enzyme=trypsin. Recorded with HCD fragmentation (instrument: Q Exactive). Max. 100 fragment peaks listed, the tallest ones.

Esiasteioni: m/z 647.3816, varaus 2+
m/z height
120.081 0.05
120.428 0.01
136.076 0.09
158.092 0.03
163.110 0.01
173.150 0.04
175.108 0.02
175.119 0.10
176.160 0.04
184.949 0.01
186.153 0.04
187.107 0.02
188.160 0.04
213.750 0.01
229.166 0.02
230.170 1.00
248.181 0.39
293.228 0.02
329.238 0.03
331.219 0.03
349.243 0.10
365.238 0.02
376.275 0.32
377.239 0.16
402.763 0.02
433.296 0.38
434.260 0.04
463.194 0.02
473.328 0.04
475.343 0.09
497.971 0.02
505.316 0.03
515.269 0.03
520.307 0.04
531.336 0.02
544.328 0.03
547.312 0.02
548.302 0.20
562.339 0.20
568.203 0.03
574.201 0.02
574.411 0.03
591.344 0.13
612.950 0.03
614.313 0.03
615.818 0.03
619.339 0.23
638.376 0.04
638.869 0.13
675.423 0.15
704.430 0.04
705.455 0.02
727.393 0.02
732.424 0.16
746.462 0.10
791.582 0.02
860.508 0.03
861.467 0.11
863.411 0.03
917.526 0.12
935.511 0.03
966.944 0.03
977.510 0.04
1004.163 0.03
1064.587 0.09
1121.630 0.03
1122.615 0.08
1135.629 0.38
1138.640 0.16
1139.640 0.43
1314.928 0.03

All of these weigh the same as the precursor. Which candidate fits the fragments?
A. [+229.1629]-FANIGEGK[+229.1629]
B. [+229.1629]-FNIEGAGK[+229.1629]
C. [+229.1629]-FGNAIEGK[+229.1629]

C.

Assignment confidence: 99%
Peak labels:
230.170	intact tag
433.296	y2
376.275	y1
619.339	b4
548.302	b3
562.339	y3
732.424	b5
377.239	b1
675.423	y4
591.344	a4
638.869	precursor-NH3²⁺
917.526	y7
861.467	b6
349.243	a1
746.462	y5
120.081	immonium F
704.430	a5
520.307	a3
638.376	precursor-H2O²⁺
434.260	b2
544.328	y3-H2O
860.508	y6